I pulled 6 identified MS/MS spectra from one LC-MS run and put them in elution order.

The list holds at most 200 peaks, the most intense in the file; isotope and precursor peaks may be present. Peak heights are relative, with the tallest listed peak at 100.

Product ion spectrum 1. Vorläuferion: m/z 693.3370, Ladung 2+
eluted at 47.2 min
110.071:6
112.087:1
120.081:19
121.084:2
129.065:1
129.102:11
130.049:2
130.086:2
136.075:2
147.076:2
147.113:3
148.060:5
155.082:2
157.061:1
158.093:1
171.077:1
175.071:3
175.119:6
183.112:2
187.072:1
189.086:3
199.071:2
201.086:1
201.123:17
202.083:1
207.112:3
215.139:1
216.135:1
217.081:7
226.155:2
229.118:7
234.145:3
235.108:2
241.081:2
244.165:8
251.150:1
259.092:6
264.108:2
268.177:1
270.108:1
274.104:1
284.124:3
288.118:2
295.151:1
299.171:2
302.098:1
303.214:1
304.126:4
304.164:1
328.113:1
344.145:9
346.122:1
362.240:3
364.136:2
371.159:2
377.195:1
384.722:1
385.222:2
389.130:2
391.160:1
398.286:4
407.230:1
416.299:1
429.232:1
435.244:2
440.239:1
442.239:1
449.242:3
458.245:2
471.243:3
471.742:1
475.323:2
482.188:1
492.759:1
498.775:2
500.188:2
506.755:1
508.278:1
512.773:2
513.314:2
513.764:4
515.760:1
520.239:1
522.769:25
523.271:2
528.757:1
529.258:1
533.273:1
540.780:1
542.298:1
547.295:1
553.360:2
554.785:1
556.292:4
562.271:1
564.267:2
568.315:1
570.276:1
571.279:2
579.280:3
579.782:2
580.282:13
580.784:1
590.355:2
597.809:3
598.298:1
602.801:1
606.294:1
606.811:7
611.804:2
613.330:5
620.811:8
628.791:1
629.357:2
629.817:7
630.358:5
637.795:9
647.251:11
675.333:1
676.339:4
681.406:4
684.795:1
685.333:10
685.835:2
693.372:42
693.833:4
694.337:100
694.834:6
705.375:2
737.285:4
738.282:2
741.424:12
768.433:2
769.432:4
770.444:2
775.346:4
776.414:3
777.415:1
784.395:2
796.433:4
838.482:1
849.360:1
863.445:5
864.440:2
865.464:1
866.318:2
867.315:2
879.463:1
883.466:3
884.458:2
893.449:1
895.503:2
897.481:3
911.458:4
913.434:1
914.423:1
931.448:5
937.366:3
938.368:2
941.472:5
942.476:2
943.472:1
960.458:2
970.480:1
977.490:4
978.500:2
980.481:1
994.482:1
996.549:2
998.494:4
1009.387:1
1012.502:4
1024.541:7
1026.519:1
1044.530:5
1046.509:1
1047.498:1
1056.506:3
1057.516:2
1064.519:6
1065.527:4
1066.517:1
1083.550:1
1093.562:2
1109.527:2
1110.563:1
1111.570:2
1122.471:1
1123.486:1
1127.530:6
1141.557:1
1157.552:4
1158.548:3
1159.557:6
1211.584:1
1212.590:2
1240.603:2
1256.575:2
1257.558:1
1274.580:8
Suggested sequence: SSFSNSADDIKSK - 90%
Calculated mass: 1384.6470 Da | Matched intensity: 13%
Labelled peaks: 120.081 immonium F, 129.102 y1-H2O, 1064.519 y10, 863.445 y8, 1065.527 y10 isotope, 304.126 b3-H2O, 977.490 y9, 234.145 y2, 147.113 y1, 776.414 y7, 362.240 y3, 175.071 b2, 147.076 a2, 475.323 y4, 978.500 y9 isotope, 705.375 y6, 590.355 y5, 1212.590 y11 isotope, 130.086 y1-NH3, 121.084 immonium F isotope, 960.458 y9-NH3, 1047.498 y10-NH3, 1211.584 y11, 777.415 y7 isotope, 216.135 y2-H2O, 157.061 b2-H2O, 1046.509 y10-H2O, 606.294 y11^2, 391.160 b4-H2O

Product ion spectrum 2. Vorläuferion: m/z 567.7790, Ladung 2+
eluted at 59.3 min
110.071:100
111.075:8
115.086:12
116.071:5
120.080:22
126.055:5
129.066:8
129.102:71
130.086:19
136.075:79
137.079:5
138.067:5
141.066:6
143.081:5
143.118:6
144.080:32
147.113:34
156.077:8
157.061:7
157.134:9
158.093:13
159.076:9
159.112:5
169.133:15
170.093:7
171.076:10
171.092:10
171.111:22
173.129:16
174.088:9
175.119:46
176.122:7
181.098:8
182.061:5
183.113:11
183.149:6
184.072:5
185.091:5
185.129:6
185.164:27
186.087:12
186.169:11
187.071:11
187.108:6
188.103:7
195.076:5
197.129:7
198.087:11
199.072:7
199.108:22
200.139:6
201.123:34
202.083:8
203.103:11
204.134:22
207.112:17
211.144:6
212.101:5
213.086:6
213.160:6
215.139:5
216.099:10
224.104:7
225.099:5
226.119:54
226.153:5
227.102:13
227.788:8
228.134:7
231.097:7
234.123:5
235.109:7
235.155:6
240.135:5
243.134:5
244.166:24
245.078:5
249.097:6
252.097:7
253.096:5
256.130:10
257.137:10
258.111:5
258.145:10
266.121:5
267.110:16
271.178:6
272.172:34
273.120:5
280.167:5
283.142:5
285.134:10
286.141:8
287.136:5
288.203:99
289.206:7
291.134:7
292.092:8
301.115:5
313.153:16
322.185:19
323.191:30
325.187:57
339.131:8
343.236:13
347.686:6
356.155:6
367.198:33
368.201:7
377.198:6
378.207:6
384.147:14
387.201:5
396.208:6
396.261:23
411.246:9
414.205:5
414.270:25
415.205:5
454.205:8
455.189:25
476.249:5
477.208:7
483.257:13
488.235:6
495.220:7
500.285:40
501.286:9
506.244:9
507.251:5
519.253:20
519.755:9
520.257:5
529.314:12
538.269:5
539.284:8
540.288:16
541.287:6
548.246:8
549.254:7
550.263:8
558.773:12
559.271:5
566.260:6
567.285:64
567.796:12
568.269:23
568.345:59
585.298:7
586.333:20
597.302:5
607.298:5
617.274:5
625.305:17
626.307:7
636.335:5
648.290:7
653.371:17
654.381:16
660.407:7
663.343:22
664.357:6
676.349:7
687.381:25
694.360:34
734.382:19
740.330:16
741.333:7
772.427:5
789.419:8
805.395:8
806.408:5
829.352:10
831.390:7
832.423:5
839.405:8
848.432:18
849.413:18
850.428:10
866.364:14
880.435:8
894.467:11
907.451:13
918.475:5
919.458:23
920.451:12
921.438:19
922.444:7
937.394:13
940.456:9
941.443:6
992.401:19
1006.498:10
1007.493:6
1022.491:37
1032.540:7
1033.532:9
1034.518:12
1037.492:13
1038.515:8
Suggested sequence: QSANAYPDLR - 99%
Calculated mass: 1133.5465 Da | Matched intensity: 20%
Labelled peaks: 288.203 y2, 136.075 immonium Y, 175.119 y1, 500.285 y4, 455.189 b5-NH3, 919.458 y8, 663.343 y5, 734.382 y6, 848.432 y7, 384.147 b4-NH3, 158.093 y1-NH3, 483.257 y4-NH3, 558.773 precursor-H2O^2, 198.087 b2-H2O, 1006.498 y9, 216.099 b2, 829.352 b8-H2O, 501.286 y4 isotope, 454.205 b5-H2O, 176.122 y1 isotope, 289.206 y2 isotope, 188.103 a2, 199.072 b2-NH3, 831.390 y7-NH3, 1007.493 y9 isotope, 271.178 y2-NH3, 617.274 b6-H2O, 273.120 SAN internal, 287.136 b3, 137.079 immonium Y isotope, 559.271 precursor-H2O^2 isotope
Probable co-eluting peptide: EVEHAKIPEPTPTVDSHEPR [z=4] - 272.172 y2, 495.220 b4, 538.269 y4, 566.260 b5, 625.305 y5, 740.330 y6, 839.405 y7, 1033.532 b9

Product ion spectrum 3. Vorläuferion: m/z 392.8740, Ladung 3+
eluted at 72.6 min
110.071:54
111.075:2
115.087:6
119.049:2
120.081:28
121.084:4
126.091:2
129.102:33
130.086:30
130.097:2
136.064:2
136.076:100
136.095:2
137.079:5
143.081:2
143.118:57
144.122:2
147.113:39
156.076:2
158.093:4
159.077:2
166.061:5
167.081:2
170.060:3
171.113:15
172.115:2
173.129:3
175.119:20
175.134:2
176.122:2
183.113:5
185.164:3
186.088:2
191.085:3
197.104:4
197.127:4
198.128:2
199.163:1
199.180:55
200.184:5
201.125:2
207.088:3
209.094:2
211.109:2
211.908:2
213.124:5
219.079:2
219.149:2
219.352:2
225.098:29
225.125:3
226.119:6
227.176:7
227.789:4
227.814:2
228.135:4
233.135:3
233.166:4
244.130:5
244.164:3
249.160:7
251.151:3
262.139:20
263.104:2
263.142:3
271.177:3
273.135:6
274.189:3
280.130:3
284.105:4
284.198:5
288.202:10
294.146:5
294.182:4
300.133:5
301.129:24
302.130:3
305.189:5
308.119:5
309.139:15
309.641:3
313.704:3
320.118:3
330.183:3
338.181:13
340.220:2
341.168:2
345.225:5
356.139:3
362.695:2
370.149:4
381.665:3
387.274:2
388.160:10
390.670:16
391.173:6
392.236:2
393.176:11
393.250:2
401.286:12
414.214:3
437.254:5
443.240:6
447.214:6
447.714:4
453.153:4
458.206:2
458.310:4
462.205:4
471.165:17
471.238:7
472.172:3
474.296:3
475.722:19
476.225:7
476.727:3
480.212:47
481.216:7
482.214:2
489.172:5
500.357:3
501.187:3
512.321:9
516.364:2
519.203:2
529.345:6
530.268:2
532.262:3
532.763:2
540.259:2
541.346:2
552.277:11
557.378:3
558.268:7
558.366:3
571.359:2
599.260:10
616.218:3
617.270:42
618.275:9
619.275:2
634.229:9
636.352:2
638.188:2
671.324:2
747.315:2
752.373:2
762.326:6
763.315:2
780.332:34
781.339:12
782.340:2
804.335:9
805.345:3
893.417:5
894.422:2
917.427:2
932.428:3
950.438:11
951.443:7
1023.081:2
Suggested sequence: LLGLYHSMDK - 99%
Calculated mass: 1175.6009 Da | Matched intensity: 65%
Labelled peaks: 136.076 immonium Y, 143.118 LG-CO internal, 199.180 a2, 110.071 immonium H, 480.212 y4, 617.270 y5, 147.113 y1, 780.332 y6, 129.102 y1-H2O, 130.086 y1-NH3, 301.129 YH internal, 262.139 y2, 475.722 y8^2, 471.165 HSMD internal, 390.670 y6^2, 309.139 y5^2, 171.113 LG internal, 781.339 y6 isotope, 950.438 y8, 599.260 y5-H2O, 388.160 YHS internal, 618.275 y5 isotope, 481.216 y4 isotope, 227.176 b2, 476.225 y8^2 isotope, 951.443 y8 isotope, 273.135 YH-CO internal, 447.214 y7^2, 762.326 y6-H2O, 391.173 y6^2 isotope, 284.198 b3, 244.130 y2-H2O, 137.079 immonium Y isotope, 200.184 a2 isotope, 893.417 y7, 300.133 y5-H2O^2, 462.205 y4-H2O, 447.714 y7^2 isotope, 370.149 YHS-H2O internal, 191.085 SM-CO internal, 309.641 y5^2 isotope, 263.142 y2 isotope, 414.214 LYH internal, 356.139 HSM internal, 302.130 YH internal isotope, 381.665 y6-H2O^2, 476.727 y8^2 2nd isotope, 472.172 HSMD internal isotope, 932.428 y8-H2O, 532.262 y9^2, 482.214 y4 2nd isotope, 619.275 y5 2nd isotope, 763.315 y6-NH3, 519.203 YHSM internal, 144.122 LG-CO internal isotope, 782.340 y6 2nd isotope, 219.079 SM internal, 532.763 y9^2 isotope, 111.075 immonium H isotope, 894.422 y7 isotope, 172.115 LG internal isotope
Probable co-eluting peptide: SHLVDPQILR [z=3] - 175.119 y1, 225.098 b2, 288.202 y2, 338.181 b3, 401.286 y3, 529.345 y4, 552.277 b5

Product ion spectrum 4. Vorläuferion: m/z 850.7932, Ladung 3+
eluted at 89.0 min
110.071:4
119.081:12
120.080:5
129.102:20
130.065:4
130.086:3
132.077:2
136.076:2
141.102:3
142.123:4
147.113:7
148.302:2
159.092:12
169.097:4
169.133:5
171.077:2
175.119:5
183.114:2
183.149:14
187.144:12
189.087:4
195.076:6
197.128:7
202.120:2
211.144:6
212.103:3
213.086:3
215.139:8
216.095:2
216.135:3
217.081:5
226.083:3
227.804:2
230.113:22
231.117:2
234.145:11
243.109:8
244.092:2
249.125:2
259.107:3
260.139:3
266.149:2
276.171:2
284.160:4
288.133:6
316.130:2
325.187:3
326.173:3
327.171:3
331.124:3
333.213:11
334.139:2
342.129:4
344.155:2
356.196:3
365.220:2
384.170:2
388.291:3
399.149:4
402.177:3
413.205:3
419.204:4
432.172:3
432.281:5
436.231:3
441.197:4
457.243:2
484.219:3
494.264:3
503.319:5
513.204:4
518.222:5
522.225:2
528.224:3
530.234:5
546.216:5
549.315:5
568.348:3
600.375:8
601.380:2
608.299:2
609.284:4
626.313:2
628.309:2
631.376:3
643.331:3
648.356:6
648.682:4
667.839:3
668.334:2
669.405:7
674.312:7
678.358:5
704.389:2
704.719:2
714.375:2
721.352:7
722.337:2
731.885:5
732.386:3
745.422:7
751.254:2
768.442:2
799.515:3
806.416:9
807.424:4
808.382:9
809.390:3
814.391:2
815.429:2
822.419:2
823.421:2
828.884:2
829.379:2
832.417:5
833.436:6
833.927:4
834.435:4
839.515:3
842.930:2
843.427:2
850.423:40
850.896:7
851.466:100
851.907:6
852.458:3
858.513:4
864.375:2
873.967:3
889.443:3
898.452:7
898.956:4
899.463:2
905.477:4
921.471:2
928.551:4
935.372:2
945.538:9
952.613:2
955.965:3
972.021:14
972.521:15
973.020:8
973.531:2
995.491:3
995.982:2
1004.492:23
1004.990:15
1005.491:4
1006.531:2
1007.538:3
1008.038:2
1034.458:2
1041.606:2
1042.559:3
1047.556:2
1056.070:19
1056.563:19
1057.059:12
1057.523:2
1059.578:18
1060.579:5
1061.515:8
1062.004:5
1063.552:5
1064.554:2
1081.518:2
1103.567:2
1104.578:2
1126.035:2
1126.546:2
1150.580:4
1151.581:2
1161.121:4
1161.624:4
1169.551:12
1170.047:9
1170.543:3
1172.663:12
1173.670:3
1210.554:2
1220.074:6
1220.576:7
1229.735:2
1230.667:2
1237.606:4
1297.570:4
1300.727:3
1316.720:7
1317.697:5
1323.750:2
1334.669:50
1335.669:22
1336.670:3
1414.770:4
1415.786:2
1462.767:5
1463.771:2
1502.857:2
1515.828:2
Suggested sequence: TQPIPAPVEDSVSSTIEAKPDLKK - 99%
Calculated mass: 2549.3588 Da | Matched intensity: 18%
Labelled peaks: 230.113 b2, 129.102 y1-H2O, 1056.563 y20^2 isotope, 1056.070 y20^2, 972.521 y18^2 isotope, 972.021 y18^2, 1057.059 y20^2 2nd isotope, 600.375 y5, 973.020 y18^2 2nd isotope, 1316.720 y12, 147.113 y1, 503.319 y4, 1161.624 y22^2 isotope, 928.551 y8, 1161.121 y22^2, 213.086 b2-NH3, 327.171 b3, 388.291 y3, 873.967 y16^2, 1007.538 y19^2, 799.515 y7, 212.103 b2-H2O, 130.086 y1-NH3, 1008.038 y19^2 isotope, 973.531 y18^2 3rd isotope, 231.117 b2 isotope, 601.380 y5 isotope, 1047.556 y20-NH3^2, 1502.857 y14, 202.120 a2
Probable co-eluting peptide: WTNQLNSLNQAVVSK [z=2] - 234.145 y2, 288.133 b2, 333.213 y3, 402.177 b3, 432.281 y4, 530.234 b4, 631.376 y6, 745.422 y7, 945.538 y9, 1059.578 y10, 1172.663 y11, 1300.727 y12, 1414.770 y13

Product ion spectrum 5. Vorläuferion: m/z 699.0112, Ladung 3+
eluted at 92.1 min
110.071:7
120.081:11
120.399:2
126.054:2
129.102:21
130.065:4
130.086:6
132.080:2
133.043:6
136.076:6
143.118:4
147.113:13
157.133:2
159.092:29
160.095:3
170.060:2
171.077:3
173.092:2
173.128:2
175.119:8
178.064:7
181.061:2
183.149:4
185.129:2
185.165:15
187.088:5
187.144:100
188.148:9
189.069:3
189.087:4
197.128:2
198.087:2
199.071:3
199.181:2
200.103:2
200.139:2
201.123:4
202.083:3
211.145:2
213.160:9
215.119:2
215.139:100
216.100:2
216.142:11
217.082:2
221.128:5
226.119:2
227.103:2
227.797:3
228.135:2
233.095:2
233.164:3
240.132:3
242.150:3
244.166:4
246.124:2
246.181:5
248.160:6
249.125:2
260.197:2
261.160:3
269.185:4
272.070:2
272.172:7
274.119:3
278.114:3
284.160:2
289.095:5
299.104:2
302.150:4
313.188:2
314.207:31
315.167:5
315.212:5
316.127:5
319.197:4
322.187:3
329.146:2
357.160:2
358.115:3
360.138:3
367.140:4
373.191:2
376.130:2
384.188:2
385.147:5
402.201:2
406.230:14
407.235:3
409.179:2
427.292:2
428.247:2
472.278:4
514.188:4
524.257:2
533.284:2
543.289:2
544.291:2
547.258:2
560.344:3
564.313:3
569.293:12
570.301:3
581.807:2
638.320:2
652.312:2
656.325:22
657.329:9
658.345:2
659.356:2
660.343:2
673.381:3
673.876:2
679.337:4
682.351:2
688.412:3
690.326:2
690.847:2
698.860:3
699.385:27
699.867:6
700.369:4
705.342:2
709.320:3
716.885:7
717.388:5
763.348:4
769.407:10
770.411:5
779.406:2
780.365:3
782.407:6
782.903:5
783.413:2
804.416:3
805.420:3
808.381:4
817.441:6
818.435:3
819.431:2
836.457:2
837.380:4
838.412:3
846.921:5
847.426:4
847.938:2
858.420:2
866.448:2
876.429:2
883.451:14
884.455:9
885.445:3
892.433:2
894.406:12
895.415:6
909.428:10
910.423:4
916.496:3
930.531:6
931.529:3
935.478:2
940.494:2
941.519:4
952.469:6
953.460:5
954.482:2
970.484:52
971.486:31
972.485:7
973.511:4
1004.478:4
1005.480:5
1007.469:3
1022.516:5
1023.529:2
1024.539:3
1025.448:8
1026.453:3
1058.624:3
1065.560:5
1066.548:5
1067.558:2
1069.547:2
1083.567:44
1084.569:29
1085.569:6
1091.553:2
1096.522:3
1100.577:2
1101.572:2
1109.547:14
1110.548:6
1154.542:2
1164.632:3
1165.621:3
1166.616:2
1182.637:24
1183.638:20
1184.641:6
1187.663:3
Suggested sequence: ESWEMSSAEKLEQSNIVK - 90%
Calculated mass: 2093.9939 Da | Matched intensity: 12%
Labelled peaks: 159.092 immonium W, 129.102 y1-H2O, 147.113 y1, 716.885 y13^2, 930.531 y8, 782.407 y14^2, 130.086 y1-NH3, 817.441 y7, 782.903 y14^2 isotope, 246.181 y2, 717.388 y13^2 isotope, 846.921 y15^2, 385.147 b3-H2O, 847.426 y15^2 isotope, 514.188 b4-H2O, 189.087 a2, 931.529 y8 isotope, 673.381 y12^2, 560.344 y5, 199.071 b2-H2O, 838.412 y15-NH3^2, 160.095 immonium W isotope, 1058.624 y9, 1187.663 y10, 217.082 b2
Probable co-eluting peptide: C[Carbamidomethyl]QSLTEDLEFR [z=2] - 175.119 y1, 289.095 b2, 322.187 y2, 376.130 b3, 564.313 y4, 679.337 y5, 808.381 y6, 909.428 y7, 1022.516 y8, 1109.547 y9

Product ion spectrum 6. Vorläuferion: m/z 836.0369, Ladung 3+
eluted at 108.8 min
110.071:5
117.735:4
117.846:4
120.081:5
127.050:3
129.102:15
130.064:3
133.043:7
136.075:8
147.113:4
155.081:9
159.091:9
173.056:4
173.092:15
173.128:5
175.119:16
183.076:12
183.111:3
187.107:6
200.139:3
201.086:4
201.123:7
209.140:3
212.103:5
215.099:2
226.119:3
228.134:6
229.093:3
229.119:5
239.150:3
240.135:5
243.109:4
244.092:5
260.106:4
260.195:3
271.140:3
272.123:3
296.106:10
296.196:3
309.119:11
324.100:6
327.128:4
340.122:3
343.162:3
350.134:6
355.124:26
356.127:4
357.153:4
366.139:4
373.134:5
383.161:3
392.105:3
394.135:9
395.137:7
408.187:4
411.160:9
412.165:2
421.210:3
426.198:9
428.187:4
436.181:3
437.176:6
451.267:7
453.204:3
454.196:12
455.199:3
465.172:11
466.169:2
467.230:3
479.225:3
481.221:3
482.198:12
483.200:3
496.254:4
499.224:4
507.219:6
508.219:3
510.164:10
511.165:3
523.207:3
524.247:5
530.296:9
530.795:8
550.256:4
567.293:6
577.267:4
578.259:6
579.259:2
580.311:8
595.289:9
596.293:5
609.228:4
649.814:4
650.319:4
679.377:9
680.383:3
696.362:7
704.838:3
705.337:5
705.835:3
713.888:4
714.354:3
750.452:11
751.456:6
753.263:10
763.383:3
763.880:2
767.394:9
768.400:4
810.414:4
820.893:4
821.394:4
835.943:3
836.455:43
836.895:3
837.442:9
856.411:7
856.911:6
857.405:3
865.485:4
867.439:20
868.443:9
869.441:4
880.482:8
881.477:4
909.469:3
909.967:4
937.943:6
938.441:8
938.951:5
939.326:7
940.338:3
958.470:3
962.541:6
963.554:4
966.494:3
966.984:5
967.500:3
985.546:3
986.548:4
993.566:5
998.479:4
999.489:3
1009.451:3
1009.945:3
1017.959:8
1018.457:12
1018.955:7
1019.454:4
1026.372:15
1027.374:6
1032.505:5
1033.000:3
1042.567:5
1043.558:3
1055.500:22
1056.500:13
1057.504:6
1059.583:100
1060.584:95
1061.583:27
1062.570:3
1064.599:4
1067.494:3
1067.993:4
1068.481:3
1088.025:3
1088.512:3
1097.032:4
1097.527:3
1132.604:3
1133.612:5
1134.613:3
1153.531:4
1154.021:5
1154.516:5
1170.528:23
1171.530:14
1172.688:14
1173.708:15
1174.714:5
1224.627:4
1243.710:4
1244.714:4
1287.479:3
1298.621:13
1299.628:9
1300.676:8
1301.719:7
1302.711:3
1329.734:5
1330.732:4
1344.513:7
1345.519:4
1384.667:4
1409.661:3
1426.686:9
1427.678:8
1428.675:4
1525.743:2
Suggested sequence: EAGDVC[Carbamidomethyl]YADVQKDGMGMVEYLR - 99%
Calculated mass: 2505.0974 Da | Matched intensity: 33%
Labelled peaks: 355.124 b4-H2O, 1170.528 y10, 1055.500 y9, 867.439 y7, 175.119 y1, 173.092 a2, 1171.530 y10 isotope, 1056.500 y9 isotope, 1298.621 y11, 1018.457 y17^2 isotope, 183.076 b2-H2O, 454.196 b5-H2O, 510.164 C[Carbamidomethyl]YAD internal, 1426.686 y12, 1299.628 y11 isotope, 868.443 y7 isotope, 679.377 y5, 938.441 y16^2 isotope, 1017.959 y17^2, 136.075 immonium Y, 1427.678 y12 isotope, 580.311 y4, 451.267 y3, 133.043 immonium C(cam), 1018.955 y17^2 2nd isotope, 395.137 C[Carbamidomethyl]YA internal, 856.411 y15^2, 350.134 YAD internal, 856.911 y15^2 isotope, 1057.504 y9 2nd isotope, 937.943 y16^2, 938.951 y16^2 2nd isotope, 244.092 AGD internal, 373.134 b4, 705.337 y12-NH3^2, 998.479 y8, 1019.454 y17^2 3rd isotope, 649.814 y11^2, 201.086 b2, 650.319 y11^2 isotope, 821.394 y14^2 isotope, 356.127 b4-H2O isotope, 810.414 y6, 869.441 y7 2nd isotope, 1067.993 y18^2 isotope, 1428.675 y12 2nd isotope, 820.893 y14^2, 999.489 y8 isotope, 1009.945 y17-NH3^2 isotope, 680.383 y5 isotope, 1409.661 y12-NH3, 1009.451 y17-NH3^2, 857.405 y15^2 2nd isotope, 763.383 y13^2, 511.165 C[Carbamidomethyl]YAD internal isotope, 705.835 y12-NH3^2 isotope, 455.199 b5-H2O isotope, 704.838 y12-H2O^2, 272.123 GDV internal, 343.162 DVQ internal, 1067.494 y18^2, 1525.743 y13, 763.880 y13^2 isotope
Probable co-eluting peptide: AANNGALPPDLSYIVR [z=2] - 428.187 b5, 499.224 b6, 750.452 y6, 1059.583 y9, 1243.710 y11

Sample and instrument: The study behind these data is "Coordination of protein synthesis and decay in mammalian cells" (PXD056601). The sample was prepared from Mus musculus. The peptides result from digestion with trypsin. MS/MS on Orbitrap Exploris 480, fragmentation by HCD.